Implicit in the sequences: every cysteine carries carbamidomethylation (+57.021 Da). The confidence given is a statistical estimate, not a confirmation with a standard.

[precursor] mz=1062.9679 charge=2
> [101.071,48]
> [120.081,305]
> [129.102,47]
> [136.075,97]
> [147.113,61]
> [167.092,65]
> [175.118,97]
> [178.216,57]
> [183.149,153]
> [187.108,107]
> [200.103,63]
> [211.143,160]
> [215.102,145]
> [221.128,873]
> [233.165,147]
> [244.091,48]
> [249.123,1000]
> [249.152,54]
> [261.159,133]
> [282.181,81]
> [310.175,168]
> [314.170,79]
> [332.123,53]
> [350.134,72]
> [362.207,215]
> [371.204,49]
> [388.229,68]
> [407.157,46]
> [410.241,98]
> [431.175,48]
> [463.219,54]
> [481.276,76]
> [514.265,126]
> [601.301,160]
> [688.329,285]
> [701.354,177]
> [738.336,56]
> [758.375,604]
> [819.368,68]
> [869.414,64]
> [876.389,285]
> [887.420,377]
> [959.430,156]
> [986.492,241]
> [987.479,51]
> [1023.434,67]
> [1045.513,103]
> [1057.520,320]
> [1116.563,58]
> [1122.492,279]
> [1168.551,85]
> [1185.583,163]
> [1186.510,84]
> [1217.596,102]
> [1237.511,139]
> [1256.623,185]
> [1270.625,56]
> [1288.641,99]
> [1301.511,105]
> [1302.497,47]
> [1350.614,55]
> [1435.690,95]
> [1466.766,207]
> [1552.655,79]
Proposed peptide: TFIFSDLDYM(ox)GMSSGFYK [near certain, 99%]
Modified residues: oxidation on M10
Calculated mass: 2123.9220 Da
Cleavages seen: 11 of 17
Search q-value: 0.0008
Annotated peaks:
mz,ion
120.081,imm F
129.102,y1-H2O
136.075,imm Y
147.113,y1
221.128,a2
233.165,int. FI-CO
249.123,b2
261.159,int. FI
310.175,y2
332.123,int. FSD-H2O
350.134,int. FSD
362.207,b3
431.175,int. SDLD
463.219,int. IFSD
514.265,y4
601.301,y5
688.329,y6
819.368,y7
876.389,y8
959.430,y9-CH4SO
1023.434,y9
1122.492,y10-CH4SO
1237.511,y11-CH4SO
1301.511,y11
1552.655,y14-CH4SO

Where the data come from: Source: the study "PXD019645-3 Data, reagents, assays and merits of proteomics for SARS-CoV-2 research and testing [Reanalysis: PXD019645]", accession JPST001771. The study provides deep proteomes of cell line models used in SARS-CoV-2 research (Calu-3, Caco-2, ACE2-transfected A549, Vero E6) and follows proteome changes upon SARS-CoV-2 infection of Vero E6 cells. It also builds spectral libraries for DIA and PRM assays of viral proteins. Cell lysates digested, peptides fractionated into many fractions (possibly stable isotope labelled), analysed by LC-MS/MS on an Orbitrap Fusion Lumos; reanalysed with MaxQuant. Digestion: trypsin. Instrument = Orbitrap Fusion Lumos.